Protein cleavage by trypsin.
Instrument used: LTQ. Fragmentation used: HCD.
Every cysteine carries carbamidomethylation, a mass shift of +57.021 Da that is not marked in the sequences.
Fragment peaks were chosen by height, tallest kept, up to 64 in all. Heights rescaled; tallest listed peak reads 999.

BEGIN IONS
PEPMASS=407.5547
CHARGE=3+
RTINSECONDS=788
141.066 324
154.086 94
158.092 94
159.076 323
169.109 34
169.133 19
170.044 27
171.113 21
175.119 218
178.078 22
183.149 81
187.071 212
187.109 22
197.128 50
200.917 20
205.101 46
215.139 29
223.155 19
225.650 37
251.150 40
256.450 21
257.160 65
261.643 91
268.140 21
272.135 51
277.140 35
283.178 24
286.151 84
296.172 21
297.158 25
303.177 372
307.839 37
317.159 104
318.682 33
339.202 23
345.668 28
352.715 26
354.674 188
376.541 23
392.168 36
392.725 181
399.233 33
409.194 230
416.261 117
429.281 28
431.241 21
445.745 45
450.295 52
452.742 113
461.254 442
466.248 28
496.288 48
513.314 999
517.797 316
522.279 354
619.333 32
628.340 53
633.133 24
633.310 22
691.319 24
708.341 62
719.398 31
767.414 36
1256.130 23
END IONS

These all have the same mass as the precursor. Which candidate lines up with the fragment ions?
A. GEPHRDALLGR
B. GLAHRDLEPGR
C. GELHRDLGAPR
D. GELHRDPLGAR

D = GELHRDPLGAR. b and y ions matched to peaks: 3 for A, 2 for B, 11 for C and 13 for D.

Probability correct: 0.99
Peak identities:
158.092	y1-NH3
159.076	a2
171.113	int. LG
175.119	y1
187.071	b2
223.155	int. LH-CO
251.150	int. LH
257.160	y5++
272.135	int. RD
286.151	y3-NH3
297.158	b5++
303.177	y3
307.839	y8+++
339.202	int. PLGA
345.668	b6-H2O++
354.674	b6++
392.725	y7++
399.233	y4-NH3
409.194	int. HRD
416.261	y4
452.742	y8-NH3++
461.254	y8++
496.288	y5-NH3
513.314	y5
517.797	y9++
522.279	int. LHRD
628.340	y6
691.319	b6-NH3
708.341	b6
767.414	y7-NH3